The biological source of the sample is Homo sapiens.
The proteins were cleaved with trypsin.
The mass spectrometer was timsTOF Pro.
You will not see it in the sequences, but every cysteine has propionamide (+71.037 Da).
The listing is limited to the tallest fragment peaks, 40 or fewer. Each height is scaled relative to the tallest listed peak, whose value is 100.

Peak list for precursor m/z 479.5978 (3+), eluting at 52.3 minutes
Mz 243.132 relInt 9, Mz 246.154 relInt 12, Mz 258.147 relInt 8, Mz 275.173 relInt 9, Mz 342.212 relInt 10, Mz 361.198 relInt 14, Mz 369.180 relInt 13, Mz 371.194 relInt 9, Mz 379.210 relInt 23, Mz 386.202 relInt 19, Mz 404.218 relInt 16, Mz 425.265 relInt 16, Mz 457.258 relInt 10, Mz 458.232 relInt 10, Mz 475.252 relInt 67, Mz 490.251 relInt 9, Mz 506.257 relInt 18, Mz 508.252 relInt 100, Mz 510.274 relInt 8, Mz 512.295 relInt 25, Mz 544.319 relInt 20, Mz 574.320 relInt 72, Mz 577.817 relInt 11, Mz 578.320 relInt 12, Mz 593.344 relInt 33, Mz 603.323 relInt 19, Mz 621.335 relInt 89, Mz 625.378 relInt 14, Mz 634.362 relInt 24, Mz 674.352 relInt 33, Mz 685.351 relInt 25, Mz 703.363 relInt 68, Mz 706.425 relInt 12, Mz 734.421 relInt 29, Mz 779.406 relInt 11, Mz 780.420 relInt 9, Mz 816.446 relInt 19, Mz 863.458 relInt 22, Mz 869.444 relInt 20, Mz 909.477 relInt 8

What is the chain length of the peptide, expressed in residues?
It contains 12 residues.

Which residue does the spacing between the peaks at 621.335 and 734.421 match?
Taking the difference yields 113.086, in agreement with leucine or isoleucine (L/I), residue mass 113.084.

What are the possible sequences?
{"HLQELLEVAEQK": "99%"}

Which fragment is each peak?
508.252 b4, 621.335 b5, 574.320 y5, 703.363 y6, 475.252 y4, 593.344 a5, 734.421 b6, 685.351 y6-H2O, 379.210 b3, 863.458 b7, 386.202 y3-H2O, 816.446 y7, 603.323 b5-H2O, 404.218 y3, 361.198 b3-H2O, 706.425 a6, 371.194 LQE internal, 243.132 EL internal, 275.173 y2, 258.147 y2-NH3

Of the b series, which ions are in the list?
b3, b4, b5, b6 and b7.

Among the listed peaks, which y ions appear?
y2, y3, y4, y5, y6 and y7.